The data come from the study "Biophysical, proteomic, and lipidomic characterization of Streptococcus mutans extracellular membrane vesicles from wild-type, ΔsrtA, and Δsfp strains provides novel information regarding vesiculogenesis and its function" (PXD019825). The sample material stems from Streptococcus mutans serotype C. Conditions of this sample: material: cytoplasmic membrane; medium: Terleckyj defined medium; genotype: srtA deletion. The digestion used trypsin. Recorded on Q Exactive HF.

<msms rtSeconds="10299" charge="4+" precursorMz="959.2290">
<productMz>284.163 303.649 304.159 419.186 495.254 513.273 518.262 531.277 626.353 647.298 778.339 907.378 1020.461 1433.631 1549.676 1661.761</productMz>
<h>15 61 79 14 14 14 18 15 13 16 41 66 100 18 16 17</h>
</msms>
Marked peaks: b3-H2O at 284.163; y2 at 304.159; y3 at 419.186; b6-H2O at 513.273; y4 at 518.262; b6 at 531.277; b7-H2O at 626.353; y5 at 647.298; y6 at 778.339; y7 at 907.378; y8 at 1020.461; y12 at 1433.631; y14 at 1661.761
Putative peptide: STLSAAIMGNPIFEVTQGEILLDGENILEMEVDER
Estimated confidence: 90%
Elemental formula: C165H269N41O59S2
Calculated mass: 3832.8751 Da
Precursor error: +3.1 ppm
Bond coverage: 10 of 34
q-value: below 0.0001
Source protein: Fe-S cluster assembly ATPase SufC (sufC, A0AAX1K0V3)
Protein positions: 43-77
Residues whose order the peaks leave open: S1-A6, I7-L21, L22-D23, G24-I27, E34-R35